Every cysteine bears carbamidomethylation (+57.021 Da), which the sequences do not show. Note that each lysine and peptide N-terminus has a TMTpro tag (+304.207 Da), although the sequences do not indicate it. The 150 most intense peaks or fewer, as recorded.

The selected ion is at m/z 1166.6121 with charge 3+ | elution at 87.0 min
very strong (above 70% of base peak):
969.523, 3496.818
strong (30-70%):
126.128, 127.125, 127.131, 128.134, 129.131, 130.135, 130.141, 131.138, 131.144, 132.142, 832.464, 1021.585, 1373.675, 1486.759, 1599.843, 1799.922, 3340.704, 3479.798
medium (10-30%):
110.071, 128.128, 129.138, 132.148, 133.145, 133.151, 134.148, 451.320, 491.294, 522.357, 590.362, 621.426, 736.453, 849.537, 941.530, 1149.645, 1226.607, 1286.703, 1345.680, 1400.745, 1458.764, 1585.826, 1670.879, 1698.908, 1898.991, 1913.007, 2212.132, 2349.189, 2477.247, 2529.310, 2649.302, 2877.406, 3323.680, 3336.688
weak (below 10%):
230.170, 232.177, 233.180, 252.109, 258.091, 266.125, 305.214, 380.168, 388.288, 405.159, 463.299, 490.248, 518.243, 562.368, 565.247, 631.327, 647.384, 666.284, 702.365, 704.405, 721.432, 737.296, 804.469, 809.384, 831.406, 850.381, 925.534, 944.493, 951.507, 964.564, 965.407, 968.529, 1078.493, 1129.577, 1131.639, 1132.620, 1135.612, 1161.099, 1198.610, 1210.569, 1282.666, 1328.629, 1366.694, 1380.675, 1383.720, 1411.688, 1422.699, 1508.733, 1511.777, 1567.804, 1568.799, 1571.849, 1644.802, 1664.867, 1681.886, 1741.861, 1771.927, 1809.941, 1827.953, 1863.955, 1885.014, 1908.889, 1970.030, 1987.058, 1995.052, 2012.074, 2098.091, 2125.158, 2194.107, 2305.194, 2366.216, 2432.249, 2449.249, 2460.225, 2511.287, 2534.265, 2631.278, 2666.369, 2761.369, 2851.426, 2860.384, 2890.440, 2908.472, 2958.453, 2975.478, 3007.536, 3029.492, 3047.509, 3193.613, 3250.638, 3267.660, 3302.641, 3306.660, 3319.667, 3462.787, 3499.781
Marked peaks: y1 = 451.320, y2 = 522.357, y3 = 621.426, y4 = 736.453, y5 = 849.537, y6 = 964.564, y7 = 1021.585, y8 = 1149.645, y9 = 1286.703, y10 = 1400.745, y12 = 1585.826, y13 = 1698.908, y14 = 1827.953, y15 = 1898.991, y16 = 2012.074, y17 = 2125.158, y19 = 2432.249, y20 = 2529.310, y21 = 2666.369, y23 = 2851.426, y24 = 2908.472, y25 = 3007.536, b1 = 491.294, b2 = 590.362, b3 = 647.384, b4 = 704.405, b5 = 832.464, b6 = 969.523, b8 = 1226.607, b9 = 1373.675, b10 = 1486.759, b11 = 1599.843, b12 = 1670.879, b13 = 1799.922, b14 = 1913.007, b15 = 1970.030, b16 = 2098.091, b17 = 2212.132, b18 = 2349.189, b19 = 2477.247, b20 = 2534.265, b21 = 2649.302, b23 = 2877.406, b25 = 3047.509, y8-H2O = 1131.639, y8-NH3 = 1132.620, y10-NH3 = 1383.720, y11-NH3 = 1511.777, y12-H2O = 1567.804, y13-NH3 = 1681.886, y14-H2O = 1809.941, y16-NH3 = 1995.052, y20-H2O = 2511.287, y24-H2O = 2890.440, b6-H2O = 951.507, b17-H2O = 2194.107, b19-NH3 = 2460.225, b21-H2O = 2631.278, b23-NH3 = 2860.384, b24-H2O = 2958.453, b25-H2O = 3029.492, a1 = 463.299, a2 = 562.368, a5 = 804.469, a6 = 941.530, a8 = 1198.610, a9 = 1345.680, a10 = 1458.764, a11 = 1571.849, a13 = 1771.927, a14 = 1885.014, a19 = 2449.249, internal NH = 252.109, internal PC = 258.091, internal QH = 266.125, internal QNH = 380.168, internal PCF = 405.159, internal PCFI = 518.243, internal PCFII = 631.327, internal PCFIIA = 702.365, Imm-H = 110.071, tag ion = 305.214, reporter ion = 126.128, reporter ion = 127.125, reporter ion = 127.131, reporter ion = 128.128, reporter ion = 128.134, reporter ion = 129.131, reporter ion = 129.138, reporter ion = 130.135, reporter ion = 130.141, reporter ion = 131.138, reporter ion = 131.144, reporter ion = 132.142, reporter ion = 132.148, reporter ion = 133.145, reporter ion = 133.151, reporter ion = 134.148, y12-H2O 13C = 1568.799
Rank 1: WVGGQHPCFIIAEIGQNHQGDLDVAK (confident)
Modified residues: only the fixed ones
Chemical formula: C144[13C]14H243N39[15N]4O44S
Matched intensity: 79%
Cleavages seen: 25 of 25
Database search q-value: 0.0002
Neutral mass: 3496.814 Da
Residues the ladder does not order: none

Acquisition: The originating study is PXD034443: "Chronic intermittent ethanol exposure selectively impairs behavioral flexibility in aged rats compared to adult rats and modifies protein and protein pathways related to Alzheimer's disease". The sample was sourced from Rattus norvegicus. The sample: material: hippocampus; time: young adult (8 weeks old at start); tmt mix: ethanol gavage and water gavage rats; fraction: 6. The sample was digested using trypsin. Which instrument? Q Exactive HF.